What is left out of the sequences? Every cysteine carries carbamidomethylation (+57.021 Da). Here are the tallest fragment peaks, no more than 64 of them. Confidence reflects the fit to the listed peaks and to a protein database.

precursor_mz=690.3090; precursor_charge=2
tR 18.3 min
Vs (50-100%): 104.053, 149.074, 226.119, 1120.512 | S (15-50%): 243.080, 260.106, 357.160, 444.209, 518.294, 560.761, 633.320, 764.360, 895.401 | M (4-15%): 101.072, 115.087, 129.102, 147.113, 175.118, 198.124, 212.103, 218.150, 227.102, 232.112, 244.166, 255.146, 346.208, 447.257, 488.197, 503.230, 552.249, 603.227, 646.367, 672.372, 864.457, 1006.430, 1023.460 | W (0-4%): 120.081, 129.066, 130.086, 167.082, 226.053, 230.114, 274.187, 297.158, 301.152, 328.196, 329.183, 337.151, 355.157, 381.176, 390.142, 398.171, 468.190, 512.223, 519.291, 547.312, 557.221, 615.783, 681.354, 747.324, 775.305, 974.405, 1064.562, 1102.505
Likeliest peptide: MQPQMMDATQAK (0.99)
PTMs: none; Formula: C55H94N16O19S3; Theoretical neutral mass: 1378.6043 Da; Precursor error: -0.6 ppm; Intensity explained: 77%; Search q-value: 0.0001; Source protein: Membrane protein insertase YidC (yidC, Q1CVG1); Location: 527-538; Precursor neutral mass: 1378.603 Da
Explained peaks: 104.053 imm. M, 1120.512 y(10), 226.119 internal QP, 895.401 y(8), 260.106 b(2), 560.761 y(10)++, 243.080 b(2)-NH3, 764.360 y(7), 518.294 y(5), 633.320 y(6), 357.160 b(3), 552.249 y(10)-NH3++, 198.124 internal QP-CO, 218.150 y(2), 1023.460 y(9), 1006.430 y(9)-NH3, 447.257 y(4), 101.072 imm. Q, 129.102 y(1)-H2O, 147.113 y(1), 603.227 internal PQMMD, 503.230 y(9)-H2O++, 232.112 a(2), 488.197 internal PQMM, 212.103 internal TQ-H2O, 346.208 y(3), 615.783 y(11)-H2O++, 1102.505 y(10)-H2O, 301.152 internal ATQ, 329.183 y(3)-NH3, 328.196 y(3)-H2O, 468.190 b(4)-NH3, 130.086 y(1)-NH3, 230.114 internal TQ

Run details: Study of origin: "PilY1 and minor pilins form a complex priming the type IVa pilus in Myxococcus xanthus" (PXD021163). The specimen is from Myxococcus xanthus DK 1622. The sample: strain: DK1622 derivative. The protein sample was treated with trypsin for digestion. Measured on Q Exactive.